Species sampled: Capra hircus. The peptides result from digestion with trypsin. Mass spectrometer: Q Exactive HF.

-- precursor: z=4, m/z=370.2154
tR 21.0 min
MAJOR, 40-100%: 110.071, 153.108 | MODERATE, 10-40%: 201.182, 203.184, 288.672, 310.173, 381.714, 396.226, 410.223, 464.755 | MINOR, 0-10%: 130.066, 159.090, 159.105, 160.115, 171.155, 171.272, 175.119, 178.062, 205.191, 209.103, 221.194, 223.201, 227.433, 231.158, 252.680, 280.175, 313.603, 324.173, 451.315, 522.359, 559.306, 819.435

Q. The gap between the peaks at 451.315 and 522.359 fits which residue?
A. The residue matching the gap of 71.044 is alanine (A), residue mass 71.037.

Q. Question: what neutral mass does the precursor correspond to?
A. It is 1476.832 Da, since (m/z − 1.00728) × 4 gives that value.

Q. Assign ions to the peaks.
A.
- H immonium, 110.07
- W immonium, 159.09
- int. HA, 209.10
- b1++, 231.16
- b2++, 288.67
- b3++, 381.71
- b4++, 410.22
- y1, 451.32
- y2, 522.36
- b2-NH3, 559.31
- b4, 819.44

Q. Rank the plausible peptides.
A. [iTRAQ8plex]-RDWGHAK[iTRAQ8plex] (very strong)

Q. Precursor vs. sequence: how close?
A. Computed m/z 370.2176, giving -5.8 ppm error.

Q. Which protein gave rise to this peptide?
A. GDP-mannose 4,6 dehydratase (GMDS, A0A452F185), residues 244 to 250.